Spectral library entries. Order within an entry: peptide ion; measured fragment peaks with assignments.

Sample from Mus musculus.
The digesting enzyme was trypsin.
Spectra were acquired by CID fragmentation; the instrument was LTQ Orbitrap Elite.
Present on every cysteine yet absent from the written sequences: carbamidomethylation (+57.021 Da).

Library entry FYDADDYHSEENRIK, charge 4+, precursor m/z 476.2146
(159.077 216) [DA-CO internal], (187.072 170) [DA internal],
(265.675 309) [y4++], (279.099 175) [YD internal],
(283.145 3694) [a2+], (311.140 1312) [b2+],
(330.197 117) [y5++], (392.533 1970) [y9+++],
(407.208 308), (417.124 102) [DADD internal],
(426.168 316) [b3+], (430.875 418) [y10+++],
(438.233 212) [y7++], (445.773 182),
(446.022 134), (454.502 107),
(457.470 126), (469.218 205) [y11+++],
(492.897 847) [y12+++], (499.229 533),
(506.764 252) [y8++], (525.236 681),
(531.240 10000) [y13+++], (579.591 142),
(585.594 1987) [y14+++], (588.296 296) [y9++],
(595.009 209), (605.669 174),
(606.001 231), (612.232 106) [b5+],
(645.809 383) [y10++], (686.753 123) [b11++],
(703.323 1823) [y11++], (727.260 473) [b6+],
(738.843 581) [y12++], (743.834 127),
(796.356 217) [y13++]
Conf.: 99%